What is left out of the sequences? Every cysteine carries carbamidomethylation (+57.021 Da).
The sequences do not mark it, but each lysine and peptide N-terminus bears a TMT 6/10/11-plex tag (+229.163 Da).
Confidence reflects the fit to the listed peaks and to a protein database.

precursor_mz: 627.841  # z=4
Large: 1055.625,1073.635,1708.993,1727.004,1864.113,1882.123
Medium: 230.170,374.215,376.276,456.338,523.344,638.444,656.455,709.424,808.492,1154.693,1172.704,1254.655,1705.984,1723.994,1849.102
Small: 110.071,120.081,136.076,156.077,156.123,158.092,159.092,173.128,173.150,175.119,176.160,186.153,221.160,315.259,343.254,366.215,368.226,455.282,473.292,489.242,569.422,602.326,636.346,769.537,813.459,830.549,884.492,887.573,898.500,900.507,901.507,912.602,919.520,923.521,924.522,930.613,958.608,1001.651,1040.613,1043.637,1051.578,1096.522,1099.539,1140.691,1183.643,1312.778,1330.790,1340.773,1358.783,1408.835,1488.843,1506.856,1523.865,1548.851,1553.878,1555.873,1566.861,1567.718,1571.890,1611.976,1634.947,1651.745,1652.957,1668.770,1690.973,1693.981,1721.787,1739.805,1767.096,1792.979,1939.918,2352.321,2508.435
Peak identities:
175.119 → y1
374.215 → y3
489.242 → y4
602.326 → y5
1567.718 → y14
1668.770 → y15
1739.805 → y16
1939.918 → y18
343.254 → b1
456.338 → b2
569.422 → b3
656.455 → b4
769.537 → b5
1792.979 → b15
636.346 → b16^3+
158.092 → y1-NH3
1651.745 → y15-NH3
1721.787 → y16-H2O
638.444 → b4-H2O
315.259 → a1
110.071 → immonium H
230.170 → cleaved tag
Suggested sequence: ILISLATGHREEGGENLDQAR (0.90)
Modified residues: only the fixed ones; Chemical formula: C103[13C]4H179N32[15N]O36; Share of listed intensity explained: 16%; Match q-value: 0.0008; Protein: Annexin A6 (ANXA6, P08133); Neutral mass: 2507.335 Da; Order not shown by the fragments: G8-E15, Q19-A20

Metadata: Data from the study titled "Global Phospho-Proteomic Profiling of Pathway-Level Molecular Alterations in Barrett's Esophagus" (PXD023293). Source organism: Homo sapiens. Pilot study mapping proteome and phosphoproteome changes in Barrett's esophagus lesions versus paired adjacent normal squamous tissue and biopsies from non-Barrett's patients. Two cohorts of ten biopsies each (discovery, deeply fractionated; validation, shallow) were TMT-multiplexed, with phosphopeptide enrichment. The sample: material: esophageal biopsy; multiplexed: Barrett's esophagus, paired adjacent normal and non-Barrett's control biopsies. Protease used: trypsin. These spectra were measured on Q Exactive HF-X. Fragment peaks have been charge-reduced to 1+ wherever their charge could be determined.